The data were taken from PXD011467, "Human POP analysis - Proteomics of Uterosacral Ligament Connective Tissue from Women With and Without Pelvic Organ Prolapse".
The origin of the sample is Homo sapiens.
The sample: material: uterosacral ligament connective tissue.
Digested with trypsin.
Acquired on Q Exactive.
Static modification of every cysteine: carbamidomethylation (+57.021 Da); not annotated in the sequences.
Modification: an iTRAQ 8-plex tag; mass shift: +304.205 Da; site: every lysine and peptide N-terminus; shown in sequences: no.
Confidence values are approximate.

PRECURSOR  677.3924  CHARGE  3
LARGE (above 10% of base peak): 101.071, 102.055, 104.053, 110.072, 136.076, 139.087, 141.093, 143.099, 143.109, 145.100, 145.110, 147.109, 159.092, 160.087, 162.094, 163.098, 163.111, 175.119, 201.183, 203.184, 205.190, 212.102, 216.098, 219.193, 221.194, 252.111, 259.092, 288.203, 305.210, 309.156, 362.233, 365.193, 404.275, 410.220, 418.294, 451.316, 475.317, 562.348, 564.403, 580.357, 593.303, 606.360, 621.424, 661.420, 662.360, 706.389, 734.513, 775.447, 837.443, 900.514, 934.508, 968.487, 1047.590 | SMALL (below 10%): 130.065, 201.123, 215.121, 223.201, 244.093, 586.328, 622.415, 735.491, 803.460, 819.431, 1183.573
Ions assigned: 101.071 is imm. Q | 104.053 is imm. M | 362.233 is b1 | 451.316 is y1 | 475.317 is b2 | 564.403 is y2 | 606.360 is b3 | 621.424 is y3 | 734.513 is y4 | 819.431 is b6-18 | 837.443 is b6 | 968.487 is b7 | 1183.573 is b9
Assignment: GLMSSGMSQLIGLK (99%)
Modified residues: only the fixed ones
Mass error: +1.4 ppm
Bonds covered: 10 of 13
From protein: Plakophilin-1 (PKP1, Q13835)
Measured neutral mass: 2029.155 Da